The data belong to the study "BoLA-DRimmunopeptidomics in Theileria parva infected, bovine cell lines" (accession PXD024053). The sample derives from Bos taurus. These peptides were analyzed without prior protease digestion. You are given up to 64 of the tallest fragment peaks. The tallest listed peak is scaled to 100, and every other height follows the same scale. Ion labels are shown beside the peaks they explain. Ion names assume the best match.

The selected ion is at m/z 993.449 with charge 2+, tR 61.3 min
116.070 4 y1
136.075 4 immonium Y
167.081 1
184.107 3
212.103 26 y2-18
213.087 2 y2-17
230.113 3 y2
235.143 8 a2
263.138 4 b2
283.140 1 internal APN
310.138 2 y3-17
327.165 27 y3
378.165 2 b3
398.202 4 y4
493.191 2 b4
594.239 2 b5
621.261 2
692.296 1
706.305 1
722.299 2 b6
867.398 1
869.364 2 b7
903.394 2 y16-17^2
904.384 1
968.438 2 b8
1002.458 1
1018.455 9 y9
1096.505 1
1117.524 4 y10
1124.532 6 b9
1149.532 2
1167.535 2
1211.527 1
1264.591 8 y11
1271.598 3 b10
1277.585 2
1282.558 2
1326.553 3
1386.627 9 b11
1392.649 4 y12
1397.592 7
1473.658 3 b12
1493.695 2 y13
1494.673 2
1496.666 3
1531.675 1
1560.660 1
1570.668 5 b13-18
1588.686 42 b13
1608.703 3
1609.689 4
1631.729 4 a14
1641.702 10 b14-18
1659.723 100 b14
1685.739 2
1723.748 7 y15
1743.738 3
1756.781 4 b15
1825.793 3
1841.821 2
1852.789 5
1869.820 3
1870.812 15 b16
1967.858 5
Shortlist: {"YVDDTQFVRFDSDAPNP": "almost certain"}
Mods: none
Chemical formula: C88H124N22O31
Calculated monoisotopic mass: 1984.8803 Da
Residues whose order the peaks leave open: Y1-V2